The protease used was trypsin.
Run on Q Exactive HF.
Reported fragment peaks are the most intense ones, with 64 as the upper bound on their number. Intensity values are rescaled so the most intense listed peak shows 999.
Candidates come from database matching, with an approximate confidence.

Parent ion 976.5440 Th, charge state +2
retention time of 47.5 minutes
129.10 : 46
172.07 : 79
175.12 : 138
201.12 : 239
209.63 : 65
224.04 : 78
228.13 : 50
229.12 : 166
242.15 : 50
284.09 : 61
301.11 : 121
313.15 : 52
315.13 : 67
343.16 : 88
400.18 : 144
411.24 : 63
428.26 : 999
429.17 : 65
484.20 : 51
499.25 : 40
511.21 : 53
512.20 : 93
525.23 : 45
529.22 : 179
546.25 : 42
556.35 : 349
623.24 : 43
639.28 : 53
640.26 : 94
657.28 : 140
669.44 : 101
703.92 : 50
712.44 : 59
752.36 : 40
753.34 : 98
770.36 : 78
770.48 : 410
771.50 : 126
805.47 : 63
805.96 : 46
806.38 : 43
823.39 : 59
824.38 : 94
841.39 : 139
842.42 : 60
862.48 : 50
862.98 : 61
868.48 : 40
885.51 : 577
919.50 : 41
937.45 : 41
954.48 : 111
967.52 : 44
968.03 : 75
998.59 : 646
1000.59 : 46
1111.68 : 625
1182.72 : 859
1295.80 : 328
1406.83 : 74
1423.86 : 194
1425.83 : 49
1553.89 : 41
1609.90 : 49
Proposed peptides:
- DLNGEQLALIDTIKPGVR, confident, 99%
PTMs: none | Chemical formula: C85H146N24O28 | Theoretical neutral mass: 1951.0738 Da | Precursor error: -0.2 ppm | Cleavages seen: 14 of 17 | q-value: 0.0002 | Stretches of unproven order: D1-L2, P15-V17
Matched peaks: 172.07 int. NG, 175.12 y1, 201.12 a2, 228.13 int. LN, 229.12 b2, 242.15 int. QL, 301.11 int. NGE, 315.13 int. GEQ, 343.16 b3, 400.18 b4, 411.24 y4-NH3, 428.26 y4, 429.17 int. NGEQ, 511.21 b5-H2O, 512.20 b5-NH3, 529.22 b5, 556.35 y5, 639.28 b6-H2O, 640.26 b6-NH3, 657.28 b6, 669.44 y6, 703.92 y13-NH3 2+, 712.44 y13 2+, 752.36 b7-H2O, 753.34 b7-NH3, 770.36 b7, 770.48 y7, 805.47 y15 2+, 823.39 b8-H2O, 824.38 b8-NH3, 841.39 b8, 862.48 y16 2+, 862.98 y16 2+ isotope, 868.48 y8-NH3, 885.51 y8, 937.45 b9-NH3, 954.48 b9, 967.52 p-H2O 2+, 968.03 p-NH3 2+, 998.59 y9, 1111.68 y10, 1182.72 y11, 1295.80 y12, 1406.83 y13-NH3, 1423.86 y13, 1609.90 y15